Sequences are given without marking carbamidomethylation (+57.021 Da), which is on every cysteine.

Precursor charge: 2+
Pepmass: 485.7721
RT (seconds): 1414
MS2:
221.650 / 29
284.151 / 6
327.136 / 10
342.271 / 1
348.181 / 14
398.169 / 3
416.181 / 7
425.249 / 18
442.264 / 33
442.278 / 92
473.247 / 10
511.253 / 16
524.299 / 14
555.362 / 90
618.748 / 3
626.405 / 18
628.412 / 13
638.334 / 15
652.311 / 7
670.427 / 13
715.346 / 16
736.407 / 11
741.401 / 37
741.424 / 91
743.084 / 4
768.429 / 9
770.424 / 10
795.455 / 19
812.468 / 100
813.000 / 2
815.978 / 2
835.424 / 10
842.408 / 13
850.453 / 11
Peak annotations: b4-H2O (327.14) | b5-H2O (398.17) | b5 (416.18) | y4-NH3 (425.25) | y4 (442.28) | b6-H2O (511.25) | y5 (555.36) | y6 (626.41) | y7 (741.42) | y8 (812.47)
Candidate: SAADALPAVR, 0.99
Modifications: none
Chemical formula: C41H71N13O14
Error: +5.5 ppm
Backbone bonds with an ion: 5 of 9
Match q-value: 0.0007
From protein: ATPase (CHLRE_14g619350v5, A0A2K3CXV0)
Species: Chlamydomonas reinhardtii
Precursor neutral mass: 969.530 Da
Stretches of unproven order: S1-A2, P7-R10

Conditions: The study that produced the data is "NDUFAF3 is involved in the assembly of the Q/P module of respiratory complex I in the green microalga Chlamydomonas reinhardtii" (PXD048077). The sample is from Chlamydomonas reinhardtii. Sample details: material: purified mitochondria; extract: immunoprecipitation eluate. Enzyme used for proteolysis: trypsin. Acquired on Q Exactive.